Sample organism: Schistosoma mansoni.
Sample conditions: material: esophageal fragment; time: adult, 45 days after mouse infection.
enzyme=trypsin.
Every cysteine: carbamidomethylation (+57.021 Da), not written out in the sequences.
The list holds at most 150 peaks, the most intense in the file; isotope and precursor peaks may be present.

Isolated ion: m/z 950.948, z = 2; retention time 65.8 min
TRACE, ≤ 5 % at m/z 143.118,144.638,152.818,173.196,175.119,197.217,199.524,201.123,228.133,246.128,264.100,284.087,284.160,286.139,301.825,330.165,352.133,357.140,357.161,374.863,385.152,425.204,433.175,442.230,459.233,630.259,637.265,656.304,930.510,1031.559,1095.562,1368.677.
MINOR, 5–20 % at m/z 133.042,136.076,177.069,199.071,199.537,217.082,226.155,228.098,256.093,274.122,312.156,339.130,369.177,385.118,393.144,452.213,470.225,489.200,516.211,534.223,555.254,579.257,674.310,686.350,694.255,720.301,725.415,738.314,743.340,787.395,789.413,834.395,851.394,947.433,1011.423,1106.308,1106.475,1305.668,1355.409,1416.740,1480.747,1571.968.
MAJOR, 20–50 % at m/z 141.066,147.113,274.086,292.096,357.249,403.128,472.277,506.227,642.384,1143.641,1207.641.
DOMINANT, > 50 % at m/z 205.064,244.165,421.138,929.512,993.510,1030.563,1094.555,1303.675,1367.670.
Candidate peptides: {"M[Oxidation]GSEICLTGFM[Oxidation]GLDLPK": 0.99}
Formula: C81H133N19O27S3
Matched intensity: 83%
Bond coverage: 13 of 16
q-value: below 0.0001
Order taken from the database: M1-G2, G9-F10, G12-L13
Ions assigned:
- 133.042: imm C(cam)
- 141.066: b2-64
- 147.113: y1
- 177.069: a2
- 199.071: SE-18 internal
- 205.064: b2
- 217.082: SE internal
- 226.155: y2-18
- 228.098: b3-64
- 244.165: y2
- 246.128: IC-28 internal
- 264.100: a3
- 274.086: b3-18
- 274.122: IC internal
- 286.139: GLD internal
- 292.096: b3
- 312.156: SEI-18 internal
- 330.165: SEI internal
- 352.133: GFM[Oxidation] internal
- 357.140: b4-64
- 357.249: y3
- 393.144: a4
- 403.128: b4-18
- 421.138: b4
- 433.175: M[Oxidation]GLD internal
- 470.225: b5-64
- 472.277: y4
- 506.227: a5
- 516.211: b5-18
- 534.223: b5
- 630.259: b6-64
- 642.384: y6
- 694.255: b6
- 725.415: y7-64
- 743.340: b7-64
- 789.413: y7
- 929.512: y9-64
- 930.510: y9-64 isotope
- 993.510: y9
- 1030.563: y10-64
- 1031.559: y10-64 isotope
- 1094.555: y10
- 1095.562: y10 isotope
- 1143.641: y11-64
- 1207.641: y11
- 1303.675: y12-64
- 1367.670: y12
- 1368.677: y12 isotope
- 1480.747: y13